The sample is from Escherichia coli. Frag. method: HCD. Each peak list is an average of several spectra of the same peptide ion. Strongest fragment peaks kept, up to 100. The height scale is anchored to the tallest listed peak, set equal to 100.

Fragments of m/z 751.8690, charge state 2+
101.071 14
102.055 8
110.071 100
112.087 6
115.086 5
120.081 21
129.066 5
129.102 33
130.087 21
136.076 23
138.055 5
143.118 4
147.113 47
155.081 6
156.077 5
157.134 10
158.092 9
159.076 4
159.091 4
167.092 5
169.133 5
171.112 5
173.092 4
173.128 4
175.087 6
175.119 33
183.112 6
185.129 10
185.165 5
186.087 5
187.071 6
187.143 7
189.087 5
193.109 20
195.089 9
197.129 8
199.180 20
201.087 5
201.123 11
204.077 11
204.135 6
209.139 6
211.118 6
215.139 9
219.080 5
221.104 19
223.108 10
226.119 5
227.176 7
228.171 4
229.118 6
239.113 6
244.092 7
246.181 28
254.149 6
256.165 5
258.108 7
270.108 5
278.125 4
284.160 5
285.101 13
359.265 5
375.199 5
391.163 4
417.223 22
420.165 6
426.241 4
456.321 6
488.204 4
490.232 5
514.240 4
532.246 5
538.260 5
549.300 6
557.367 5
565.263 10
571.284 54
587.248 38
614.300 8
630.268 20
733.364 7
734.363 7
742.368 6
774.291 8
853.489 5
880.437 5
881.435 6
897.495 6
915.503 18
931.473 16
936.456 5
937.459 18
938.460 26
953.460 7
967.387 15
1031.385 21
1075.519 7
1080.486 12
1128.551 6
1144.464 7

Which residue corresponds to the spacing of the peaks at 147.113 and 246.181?
The spacing comes out at 99.068. That corresponds to valine (V), residue mass 99.068.

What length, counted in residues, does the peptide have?
13 residues.

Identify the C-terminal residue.
K, that is, lysine.

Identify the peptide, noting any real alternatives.
HM(+15.99)GWT(+15.99)EAADLIVK (firm)

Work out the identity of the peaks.
110.071 is imm. H, 147.113 is y1, 129.102 is y1-H2O, 246.181 is y2, 130.087 is y1-NH3, 1031.385 is b9, 221.104 is b2-CH4SO, 967.387 is b9-CH4SO, 285.101 is b2, 1080.486 is b10-CH4SO, 774.291 is b6, 102.055 is imm. E, 258.108 is int(AAD), 1144.464 is b10, 359.265 is y3, 278.125 is b3-CH4SO, 159.091 is imm. W, 228.171 is y2-H2O